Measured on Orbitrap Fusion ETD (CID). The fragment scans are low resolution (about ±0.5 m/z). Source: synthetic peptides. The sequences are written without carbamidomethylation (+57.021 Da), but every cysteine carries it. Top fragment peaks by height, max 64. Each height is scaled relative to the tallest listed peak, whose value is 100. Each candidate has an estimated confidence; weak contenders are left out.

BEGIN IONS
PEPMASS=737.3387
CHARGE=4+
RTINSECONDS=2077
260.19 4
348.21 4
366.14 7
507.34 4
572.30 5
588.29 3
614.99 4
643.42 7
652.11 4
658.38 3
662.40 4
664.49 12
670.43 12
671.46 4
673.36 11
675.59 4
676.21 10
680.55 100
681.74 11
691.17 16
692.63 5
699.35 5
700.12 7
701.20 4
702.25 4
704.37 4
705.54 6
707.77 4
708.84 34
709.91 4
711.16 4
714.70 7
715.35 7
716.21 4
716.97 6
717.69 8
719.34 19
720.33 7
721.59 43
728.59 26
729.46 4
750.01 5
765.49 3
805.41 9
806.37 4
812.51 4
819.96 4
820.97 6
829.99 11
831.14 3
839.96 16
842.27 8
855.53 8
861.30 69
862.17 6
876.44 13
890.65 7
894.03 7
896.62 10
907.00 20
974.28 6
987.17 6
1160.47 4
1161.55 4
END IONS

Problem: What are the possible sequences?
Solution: DIHGFEFQWKEDETNGHAAPM[Oxidation]TEIK
Probability: 99%

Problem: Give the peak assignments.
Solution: 260.19 = y2 | 805.41 = y7 | 876.44 = y8 | 643.42 = y12^2+ | 765.49 = y14^2+ | 829.99 = y15^2+ | 894.03 = y16^2+ | 987.17 = y17^2+ | 842.27 = y21^3+ | 861.30 = y22^3+ | 907.00 = y23^3+ | 366.14 = b3 | 699.35 = b6 | 1160.47 = b9 | 691.17 = b17^3+ | 896.62 = b23^3+ | 348.21 = b3-H2O | 708.84 = b18-H2O^3+ or b11^2+ | 806.37 = y7 isotope | 1161.55 = b9 isotope